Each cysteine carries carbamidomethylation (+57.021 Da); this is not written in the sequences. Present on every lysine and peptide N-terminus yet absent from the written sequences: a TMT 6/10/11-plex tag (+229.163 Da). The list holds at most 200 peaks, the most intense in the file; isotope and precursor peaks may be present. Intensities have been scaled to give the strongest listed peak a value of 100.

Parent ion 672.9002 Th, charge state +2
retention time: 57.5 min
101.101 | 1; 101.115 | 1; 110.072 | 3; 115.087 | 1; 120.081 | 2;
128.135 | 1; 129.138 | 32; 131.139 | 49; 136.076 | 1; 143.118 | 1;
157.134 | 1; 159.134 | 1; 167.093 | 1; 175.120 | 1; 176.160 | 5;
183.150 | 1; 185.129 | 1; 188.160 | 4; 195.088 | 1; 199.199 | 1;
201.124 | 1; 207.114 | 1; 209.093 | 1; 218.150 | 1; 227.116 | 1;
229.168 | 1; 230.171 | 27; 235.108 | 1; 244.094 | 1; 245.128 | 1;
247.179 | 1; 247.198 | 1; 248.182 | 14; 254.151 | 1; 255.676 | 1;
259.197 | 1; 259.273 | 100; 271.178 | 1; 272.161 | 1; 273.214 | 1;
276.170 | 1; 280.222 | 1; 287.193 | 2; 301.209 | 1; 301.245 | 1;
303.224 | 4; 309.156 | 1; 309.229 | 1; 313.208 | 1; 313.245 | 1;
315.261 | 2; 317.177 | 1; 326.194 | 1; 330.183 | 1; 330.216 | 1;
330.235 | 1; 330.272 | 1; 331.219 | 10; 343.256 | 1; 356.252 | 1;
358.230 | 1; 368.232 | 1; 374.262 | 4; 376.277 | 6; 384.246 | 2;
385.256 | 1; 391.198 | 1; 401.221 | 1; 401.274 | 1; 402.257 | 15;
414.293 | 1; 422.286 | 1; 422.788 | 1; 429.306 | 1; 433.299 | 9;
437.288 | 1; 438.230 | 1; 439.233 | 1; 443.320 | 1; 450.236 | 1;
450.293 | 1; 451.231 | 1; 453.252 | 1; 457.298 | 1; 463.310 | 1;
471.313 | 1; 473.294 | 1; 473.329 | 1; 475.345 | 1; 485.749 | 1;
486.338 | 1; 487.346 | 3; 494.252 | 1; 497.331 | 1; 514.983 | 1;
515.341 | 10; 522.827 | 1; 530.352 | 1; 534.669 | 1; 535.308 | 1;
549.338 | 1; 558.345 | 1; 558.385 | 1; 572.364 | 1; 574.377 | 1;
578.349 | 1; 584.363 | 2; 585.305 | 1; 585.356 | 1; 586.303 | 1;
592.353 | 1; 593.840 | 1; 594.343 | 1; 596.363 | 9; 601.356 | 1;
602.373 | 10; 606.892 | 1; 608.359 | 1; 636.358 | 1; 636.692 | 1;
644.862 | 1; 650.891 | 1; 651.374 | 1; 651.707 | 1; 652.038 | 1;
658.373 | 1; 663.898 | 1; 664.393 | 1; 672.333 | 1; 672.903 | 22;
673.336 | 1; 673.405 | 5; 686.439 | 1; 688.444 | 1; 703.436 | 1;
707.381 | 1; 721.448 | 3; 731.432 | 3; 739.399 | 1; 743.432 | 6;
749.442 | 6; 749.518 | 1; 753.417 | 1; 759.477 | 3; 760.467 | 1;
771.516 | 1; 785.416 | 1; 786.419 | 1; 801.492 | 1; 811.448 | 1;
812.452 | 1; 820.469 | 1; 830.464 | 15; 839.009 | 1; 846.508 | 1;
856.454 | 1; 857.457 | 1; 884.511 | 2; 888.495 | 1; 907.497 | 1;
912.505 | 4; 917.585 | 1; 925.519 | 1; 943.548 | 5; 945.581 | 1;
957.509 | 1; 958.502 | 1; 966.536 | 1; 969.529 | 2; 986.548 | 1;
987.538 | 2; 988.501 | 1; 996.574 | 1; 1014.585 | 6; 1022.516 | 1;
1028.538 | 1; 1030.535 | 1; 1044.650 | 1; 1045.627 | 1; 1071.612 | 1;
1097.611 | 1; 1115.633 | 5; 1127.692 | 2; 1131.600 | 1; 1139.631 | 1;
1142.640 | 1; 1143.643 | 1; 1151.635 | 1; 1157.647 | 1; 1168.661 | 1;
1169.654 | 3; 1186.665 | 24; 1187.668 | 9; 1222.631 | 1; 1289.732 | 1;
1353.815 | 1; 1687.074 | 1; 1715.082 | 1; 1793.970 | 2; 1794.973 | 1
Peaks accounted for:
y(1): 376.277
y(2): 433.299
y(3): 596.363
y(4): 743.432
y(5): 830.464
y(6): 943.548
y(7): 1014.585
b(1): 331.219
b(2): 402.257
b(3): 515.341
b(4): 602.373
b(5): 749.442
b(6): 912.505
b(7): 969.529
y(3)-H2O: 578.349
y(5)-H2O: 812.452
y(7)-H2O: 996.574
b(2)-H2O: 384.246
b(3)-H2O: 497.331
b(4)-H2O: 584.363
b(5)-H2O: 731.432
a(1): 303.224
a(2): 374.262
a(3): 487.346
a(4): 574.377
a(5): 721.448
a(6): 884.511
precursor-H2O^2: 663.898
precursor^2: 672.903
int. AIS-H2O: 254.151
int. AIS: 272.161
Imm-F: 120.081
Imm-Y: 136.076
intact tag: 230.171
reporter ion: 128.135
reporter ion: 129.138
reporter ion: 131.139
precursor^2+i: 673.405
Potential peptides: {"TAISFYGK": 0.99}
PTMs: only the fixed ones; Elemental formula: C58[13C]8H103N11[15N]2O16; Calculated monoisotopic mass: 1343.7855 Da; Explained intensity: 53%; Protein's organism: Bacillus subtilis
Probable co-eluting peptide: TFGTM[+15.9949]WSDTKPIR [z=3] - y(1) 175.120, y(3) 385.256, b(3) 535.308, b(4) 636.358, y(7) 1045.627

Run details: This sample is of Bacillus subtilis PY79 origin. Conditions of this sample: strain: PY79; material: mature spores; extract: high pH reversed-phase peptide fraction; fraction: 7. Peptides were generated by digestion with trypsin. Acquisition was done on Orbitrap Fusion.